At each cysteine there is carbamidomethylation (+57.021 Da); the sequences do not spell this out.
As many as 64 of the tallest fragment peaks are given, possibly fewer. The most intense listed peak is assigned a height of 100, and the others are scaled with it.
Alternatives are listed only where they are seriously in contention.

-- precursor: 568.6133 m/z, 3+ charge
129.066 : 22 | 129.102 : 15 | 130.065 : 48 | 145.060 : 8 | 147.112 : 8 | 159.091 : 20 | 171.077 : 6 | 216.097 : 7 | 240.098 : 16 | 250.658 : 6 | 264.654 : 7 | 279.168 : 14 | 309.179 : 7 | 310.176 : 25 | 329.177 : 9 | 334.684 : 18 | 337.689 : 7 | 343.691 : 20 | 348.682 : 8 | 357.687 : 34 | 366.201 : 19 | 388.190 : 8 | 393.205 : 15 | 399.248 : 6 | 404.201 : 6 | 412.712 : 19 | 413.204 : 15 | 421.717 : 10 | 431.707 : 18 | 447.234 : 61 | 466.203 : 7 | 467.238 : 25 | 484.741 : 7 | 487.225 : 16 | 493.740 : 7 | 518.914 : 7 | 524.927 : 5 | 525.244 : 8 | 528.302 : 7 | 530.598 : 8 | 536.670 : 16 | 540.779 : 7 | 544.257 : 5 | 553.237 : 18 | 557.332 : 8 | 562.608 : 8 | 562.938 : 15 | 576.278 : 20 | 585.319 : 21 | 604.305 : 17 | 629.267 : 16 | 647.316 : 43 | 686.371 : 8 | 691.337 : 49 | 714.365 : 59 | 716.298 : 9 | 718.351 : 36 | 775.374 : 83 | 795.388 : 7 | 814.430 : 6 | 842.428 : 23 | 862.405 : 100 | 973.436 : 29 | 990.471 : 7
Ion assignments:
* 147.112 = y1
* 310.176 = y2
* 447.234 = y3
* 576.278 = y4
* 647.316 = y5
* 718.351 = y6
* 775.374 = y7
* 388.190 = y7++
* 862.405 = y8
* 431.707 = y8++
* 990.471 = y9
* 399.248 = b2
* 585.319 = b3
* 714.365 = b4
* 357.687 = b4++
* 842.428 = b5
* 421.717 = b5++
* 493.740 = b7++
* 129.102 = y1-H2O
* 973.436 = y9-NH3
* 487.225 = y9-NH3++
* 348.682 = b4-H2O++
* 412.712 = b5-H2O++
* 413.204 = b5-NH3++
* 484.741 = b7-H2O++
* 557.332 = a3
* 686.371 = a4
* 814.430 = a5
* 562.608 = parent-H2O+++
* 562.938 = parent-NH3+++
* 129.066 = int. GA
* 145.060 = int. SG
* 216.097 = int. QS
* 159.091 = W immonium
Ranked matches:
1. RK[GG]WEQSGAAEHYK (confidence 99%)
Mass error: +0.3 ppm; Protein match: H-2 class I histocompatibility antigen, D-B alpha chain (H2-D1, P01899); Protein positions: 169-181; Taxon: Mus musculus; Precursor neutral mass: 1702.818 Da

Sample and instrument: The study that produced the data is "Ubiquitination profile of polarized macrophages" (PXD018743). This sample is of Mus musculus origin. Conditions of this sample: material: macrophages; treatment: vehicle (PBS); extract: K-ε-GG ubiquitin remnant peptide enrichment. The protein sample was treated with trypsin for digestion. MS/MS on Q Exactive, fragmentation by HCD.